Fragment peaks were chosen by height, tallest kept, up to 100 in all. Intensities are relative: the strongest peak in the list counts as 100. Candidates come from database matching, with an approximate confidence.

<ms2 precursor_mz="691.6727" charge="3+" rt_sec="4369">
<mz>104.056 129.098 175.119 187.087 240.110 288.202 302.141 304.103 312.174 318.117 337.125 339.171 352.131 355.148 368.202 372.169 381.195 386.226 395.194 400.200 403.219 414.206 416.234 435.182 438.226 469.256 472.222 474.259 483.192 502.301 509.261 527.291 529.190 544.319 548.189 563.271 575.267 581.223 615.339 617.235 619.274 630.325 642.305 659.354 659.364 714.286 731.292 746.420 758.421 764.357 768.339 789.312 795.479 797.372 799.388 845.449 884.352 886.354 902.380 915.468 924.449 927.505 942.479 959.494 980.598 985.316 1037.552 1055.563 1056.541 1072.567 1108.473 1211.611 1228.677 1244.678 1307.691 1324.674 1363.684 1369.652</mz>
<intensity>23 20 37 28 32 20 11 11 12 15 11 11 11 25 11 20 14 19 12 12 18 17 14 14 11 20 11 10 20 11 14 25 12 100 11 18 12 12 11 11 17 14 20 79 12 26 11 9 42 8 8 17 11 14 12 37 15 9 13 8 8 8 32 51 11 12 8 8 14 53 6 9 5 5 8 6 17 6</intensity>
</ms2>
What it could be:
- LGEGGMDANGVLNSVDQQLR 99%
Elemental formula: C84H141N27O32S
Calculated monoisotopic mass: 2071.9957 Da
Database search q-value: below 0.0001
Protein match: Uncharacterized protein (Cgl1772, Q8NPN9)
Protein positions: 24-43
Protein's organism: Corynebacterium glutamicum
Neutral mass: 2071.996 Da
Fragment assignments: y1 = 175.119, y2 = 288.202, b4-H2O = 339.171, b5 = 414.206, y4-NH3 = 527.291, y4 = 544.319, y5 = 659.354, b8 = 731.292, y6 = 758.421, y7 = 845.449, b10-H2O = 884.352, b10 = 902.380, y8-NH3 = 942.479, y8 = 959.494, y9-NH3 = 1055.563, y9 = 1072.567, y11 = 1228.677, y12-H2O = 1324.674

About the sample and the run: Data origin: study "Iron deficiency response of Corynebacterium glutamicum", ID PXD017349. Source species: Corynebacterium glutamicum ATCC 13032. Recorded for this sample: strain: ATCC 13032; genotype: wild type; material: cells; medium: glucose minimal medium; time: late exponential phase; treatment: regular iron; dose: 36 µM iron. The proteins had been digested by trypsin. The peptides were measured on TripleTOF 6600.